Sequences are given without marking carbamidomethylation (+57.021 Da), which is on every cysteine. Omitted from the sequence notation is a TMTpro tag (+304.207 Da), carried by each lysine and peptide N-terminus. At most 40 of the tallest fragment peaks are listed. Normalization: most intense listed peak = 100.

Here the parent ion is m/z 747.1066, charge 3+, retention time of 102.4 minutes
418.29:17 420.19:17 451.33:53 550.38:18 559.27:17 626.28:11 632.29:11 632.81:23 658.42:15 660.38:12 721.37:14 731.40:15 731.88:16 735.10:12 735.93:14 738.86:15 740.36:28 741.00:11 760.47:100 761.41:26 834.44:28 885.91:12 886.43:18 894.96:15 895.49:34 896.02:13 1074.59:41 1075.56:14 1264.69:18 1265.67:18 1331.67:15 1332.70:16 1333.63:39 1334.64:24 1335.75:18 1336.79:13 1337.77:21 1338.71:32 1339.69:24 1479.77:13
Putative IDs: {"IPLDM[+15.9949]VAGFNTPLVK": "probable, 90%"}
PTMs: oxidation on M5; Calculated monoisotopic mass: 2238.2943 Da; Error: +1.6 ppm; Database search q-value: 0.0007; Measured neutral mass: 2238.298 Da; Residues the ladder does not order: P2-V6, A7-G8, N10-T11, P12-L13
Matched peaks:
* 418.29 = b1
* 451.33 = y1
* 550.38 = y2
* 559.27 = b8++
* 626.28 = y9++
* 632.81 = b9++
* 731.40 = b11-H2O++
* 760.47 = y4
* 761.41 = y4 iso1
* 885.91 = b14-H2O++
* 895.49 = b14++
* 1264.69 = b9
* 1265.67 = b9 iso1
* 1479.77 = b11

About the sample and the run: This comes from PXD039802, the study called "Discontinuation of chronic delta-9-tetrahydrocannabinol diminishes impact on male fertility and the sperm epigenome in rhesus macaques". Derived from Macaca mulatta. Sample conditions: run type: fraction series; material: seminal fluid; mixed conditions: pre-THC, moderate THC, heavy THC and post-discontinuation samples plus pooled reference. The protease here was trypsin. Spectrometer: Orbitrap Fusion. MS2 resolution: low (0.5 m/z tolerance).